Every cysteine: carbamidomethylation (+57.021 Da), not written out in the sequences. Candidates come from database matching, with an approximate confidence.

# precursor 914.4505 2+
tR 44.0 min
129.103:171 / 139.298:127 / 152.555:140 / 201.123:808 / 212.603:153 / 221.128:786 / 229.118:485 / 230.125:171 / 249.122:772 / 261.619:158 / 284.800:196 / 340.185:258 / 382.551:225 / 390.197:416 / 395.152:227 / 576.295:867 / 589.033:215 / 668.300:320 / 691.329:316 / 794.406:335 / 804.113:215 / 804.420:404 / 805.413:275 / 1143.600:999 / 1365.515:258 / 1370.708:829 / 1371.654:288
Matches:
1. EVLDNNPEIIDSVNEK	0.90
Modifications: none; Calculated monoisotopic mass: 1826.8898 Da; Precursor error: -1.8 ppm; Backbone bonds with an ion: 7 of 15; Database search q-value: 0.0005; Residues the ladder does not order: E1-V2, L3-D4, P7-I9, S12-V13, N14-K16
Peak assignments:
  390.197 y3 +NEK
  576.295 y5 +SV
  691.329 y6 +D
  804.420 y7 +I
  1143.600 y10 +PEI
  1371.654 y12 +NN
  229.118 b2 +EV
  129.103 y1-H2O
  668.300 b6-NH3
  201.123 a2
  340.185 int. PEI

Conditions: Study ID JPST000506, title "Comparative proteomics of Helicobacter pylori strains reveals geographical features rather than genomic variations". Peptides were produced with trypsin as the protease.